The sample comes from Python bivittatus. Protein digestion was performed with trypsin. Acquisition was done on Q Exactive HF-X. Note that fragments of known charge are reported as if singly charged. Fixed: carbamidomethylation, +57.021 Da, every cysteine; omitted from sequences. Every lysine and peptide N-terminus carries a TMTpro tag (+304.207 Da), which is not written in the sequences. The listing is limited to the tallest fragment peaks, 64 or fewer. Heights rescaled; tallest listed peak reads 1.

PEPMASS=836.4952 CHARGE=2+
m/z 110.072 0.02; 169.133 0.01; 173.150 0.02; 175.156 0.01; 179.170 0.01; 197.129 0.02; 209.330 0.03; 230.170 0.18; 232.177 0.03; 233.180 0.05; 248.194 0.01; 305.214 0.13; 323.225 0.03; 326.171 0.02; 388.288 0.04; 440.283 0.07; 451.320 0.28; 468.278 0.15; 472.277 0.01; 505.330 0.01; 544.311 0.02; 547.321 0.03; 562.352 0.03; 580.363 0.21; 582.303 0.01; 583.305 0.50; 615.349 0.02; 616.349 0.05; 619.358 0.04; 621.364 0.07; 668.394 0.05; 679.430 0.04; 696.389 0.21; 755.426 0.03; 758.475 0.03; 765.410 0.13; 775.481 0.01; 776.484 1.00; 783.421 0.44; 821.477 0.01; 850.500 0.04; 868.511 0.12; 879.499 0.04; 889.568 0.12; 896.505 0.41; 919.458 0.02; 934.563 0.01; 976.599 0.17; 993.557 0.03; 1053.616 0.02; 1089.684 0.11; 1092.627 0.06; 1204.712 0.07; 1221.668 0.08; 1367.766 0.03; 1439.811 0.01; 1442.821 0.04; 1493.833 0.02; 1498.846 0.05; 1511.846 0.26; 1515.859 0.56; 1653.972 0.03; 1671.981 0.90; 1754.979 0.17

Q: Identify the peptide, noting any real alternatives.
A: YDISLPVEK 99%

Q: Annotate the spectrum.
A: 169.133 -> internal-PV-CO; 197.129 -> internal-PV; 305.214 -> tag ion; 326.171 -> internal-PVE; 440.283 -> a1; 451.320 -> y1; 468.278 -> b1; 562.352 -> y2-H2O; 580.363 -> y2; 583.305 -> b2; 668.394 -> a3; 679.430 -> y3; 696.389 -> b3; 755.426 -> a4; 758.475 -> y4-H2O; 765.410 -> b4-H2O; 776.484 -> y4; 783.421 -> b4; 868.511 -> a5; 889.568 -> y5; 896.505 -> b5; 976.599 -> y6; 993.557 -> b6; 1089.684 -> y7; 1092.627 -> b7; 1204.712 -> y8; 1221.668 -> b8; 1671.981 -> precursor

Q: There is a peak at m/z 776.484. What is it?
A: Ion y4 is the peak at m/z 776.484: the last 4 residues (PVEK), charge 1+.

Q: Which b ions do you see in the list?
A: b1, b2, b3, b4, b5, b6, b7 and b8.

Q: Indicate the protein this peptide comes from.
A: D-2-hydroxyglutarate dehydrogenase, mitochondrial (D2HGDH, A0A9F5J7K6), residues 477 to 485.